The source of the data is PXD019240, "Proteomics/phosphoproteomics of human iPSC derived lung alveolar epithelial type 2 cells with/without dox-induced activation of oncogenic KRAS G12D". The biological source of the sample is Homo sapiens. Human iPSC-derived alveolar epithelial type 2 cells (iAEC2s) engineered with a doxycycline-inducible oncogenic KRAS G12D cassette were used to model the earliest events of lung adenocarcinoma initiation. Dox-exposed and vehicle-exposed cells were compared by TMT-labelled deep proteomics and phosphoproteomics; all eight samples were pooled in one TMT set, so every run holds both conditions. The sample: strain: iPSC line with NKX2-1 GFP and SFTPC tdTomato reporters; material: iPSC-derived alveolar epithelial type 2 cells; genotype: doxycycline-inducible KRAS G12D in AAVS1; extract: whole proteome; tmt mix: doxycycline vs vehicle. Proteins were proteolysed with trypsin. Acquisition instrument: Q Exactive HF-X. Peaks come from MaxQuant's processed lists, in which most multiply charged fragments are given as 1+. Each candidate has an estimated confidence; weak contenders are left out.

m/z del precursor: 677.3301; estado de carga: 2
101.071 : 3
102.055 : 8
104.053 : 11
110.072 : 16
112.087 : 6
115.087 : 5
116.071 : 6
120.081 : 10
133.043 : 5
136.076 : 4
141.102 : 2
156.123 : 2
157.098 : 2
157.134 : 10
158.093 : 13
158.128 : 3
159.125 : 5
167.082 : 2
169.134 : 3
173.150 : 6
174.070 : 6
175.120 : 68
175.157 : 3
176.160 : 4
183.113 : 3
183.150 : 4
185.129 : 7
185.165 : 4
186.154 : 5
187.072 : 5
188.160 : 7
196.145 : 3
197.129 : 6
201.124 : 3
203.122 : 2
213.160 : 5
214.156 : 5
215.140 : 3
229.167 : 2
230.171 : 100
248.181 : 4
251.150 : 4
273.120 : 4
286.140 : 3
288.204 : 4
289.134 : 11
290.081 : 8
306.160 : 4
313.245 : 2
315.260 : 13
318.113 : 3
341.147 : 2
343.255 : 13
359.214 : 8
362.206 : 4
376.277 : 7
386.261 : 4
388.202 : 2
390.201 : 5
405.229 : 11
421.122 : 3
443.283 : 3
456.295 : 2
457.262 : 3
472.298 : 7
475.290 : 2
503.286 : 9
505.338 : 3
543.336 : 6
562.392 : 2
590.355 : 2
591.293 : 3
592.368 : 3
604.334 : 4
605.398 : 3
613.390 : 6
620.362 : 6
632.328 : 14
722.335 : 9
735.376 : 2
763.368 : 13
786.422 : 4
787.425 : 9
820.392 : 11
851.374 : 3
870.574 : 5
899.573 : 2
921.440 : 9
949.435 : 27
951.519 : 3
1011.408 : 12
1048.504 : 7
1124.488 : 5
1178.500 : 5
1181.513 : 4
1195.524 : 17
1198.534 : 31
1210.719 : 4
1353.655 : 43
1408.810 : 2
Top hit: [+229.1629]-IC[+57.0215]EMGEVMR, very strong, 99%
Formula: C52[13C]4H97N14[15N]O17S3 | Theoretical neutral mass: 1352.6454 Da | Explained intensity: 56% | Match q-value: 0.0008 | Protein: Suppressor of IKBKE 1 (SIKE1, Q9BRV8) | Position in protein: 145-153 | Organism: Homo sapiens | Measured neutral mass: 1352.646 Da
What each peak is: 102.055 [imm E], 104.053 [imm M], 112.087 [imm R-NH3], 133.043 [imm C(cam)], 158.093 [y1-NH3+], 175.120 [y1+], 230.171 [cleaved tag], 286.140 [int. GEV], 289.134 [y2-NH3+], 306.160 [y2+], 315.260 [a1+], 318.113 [int. EMG], 343.255 [b1+], 388.202 [y3-NH3+], 405.229 [y3+], 421.122 [int. C[+57.0215]EM], 475.290 [a2+], 503.286 [b2+], 591.293 [y5+], 604.334 [a3+], 632.328 [b3+], 722.335 [y6+], 735.376 [a4+], 763.368 [b4+], 820.392 [b5+], 851.374 [y7+], 921.440 [a6+], 949.435 [b6+], 1011.408 [y8+], 1048.504 [b7+], 1353.655 [p+]